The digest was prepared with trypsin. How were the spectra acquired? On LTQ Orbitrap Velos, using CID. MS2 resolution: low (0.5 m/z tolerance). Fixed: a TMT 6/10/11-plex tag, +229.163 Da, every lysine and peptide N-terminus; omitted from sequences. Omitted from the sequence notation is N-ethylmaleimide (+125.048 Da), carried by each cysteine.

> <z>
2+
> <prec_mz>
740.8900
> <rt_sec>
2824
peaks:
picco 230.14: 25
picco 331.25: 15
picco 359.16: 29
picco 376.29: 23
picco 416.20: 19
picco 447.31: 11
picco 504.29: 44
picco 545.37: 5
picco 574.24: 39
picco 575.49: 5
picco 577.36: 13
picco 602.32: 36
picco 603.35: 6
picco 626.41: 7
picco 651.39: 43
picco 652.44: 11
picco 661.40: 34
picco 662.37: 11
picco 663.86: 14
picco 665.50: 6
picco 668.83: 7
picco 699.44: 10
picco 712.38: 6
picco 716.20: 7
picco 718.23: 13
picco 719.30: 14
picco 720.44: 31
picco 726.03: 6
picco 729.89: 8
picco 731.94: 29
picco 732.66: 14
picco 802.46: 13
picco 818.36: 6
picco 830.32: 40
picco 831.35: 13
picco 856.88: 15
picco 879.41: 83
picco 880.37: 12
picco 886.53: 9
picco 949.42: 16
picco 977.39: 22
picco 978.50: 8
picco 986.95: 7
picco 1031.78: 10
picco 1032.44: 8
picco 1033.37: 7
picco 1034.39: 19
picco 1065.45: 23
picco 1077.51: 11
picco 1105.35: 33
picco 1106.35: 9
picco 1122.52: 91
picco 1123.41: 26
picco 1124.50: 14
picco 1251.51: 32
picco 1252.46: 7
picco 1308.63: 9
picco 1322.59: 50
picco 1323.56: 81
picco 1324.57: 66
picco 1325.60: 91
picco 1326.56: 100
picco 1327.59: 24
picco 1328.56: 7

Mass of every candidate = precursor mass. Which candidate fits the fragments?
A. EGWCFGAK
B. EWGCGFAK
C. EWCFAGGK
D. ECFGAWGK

Answer: A

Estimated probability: 99%
Fragment annotation:
* 331.25 = a1
* 359.16 = b1
* 376.29 = y1
* 416.20 = b2
* 447.31 = y2
* 504.29 = y3
* 574.24 = a3
* 602.32 = b3
* 603.35 = b3 isotope
* 651.39 = y4
* 652.44 = y4 isotope
* 731.94 = p-H2O(2+)
* 830.32 = b4
* 831.35 = b4 isotope
* 879.41 = y5
* 880.37 = y5 isotope
* 949.42 = a5
* 977.39 = b5
* 978.50 = b5 isotope
* 1034.39 = b6
* 1065.45 = y6
* 1105.35 = b7
* 1106.35 = b7 isotope
* 1122.52 = y7
* 1123.41 = y7 isotope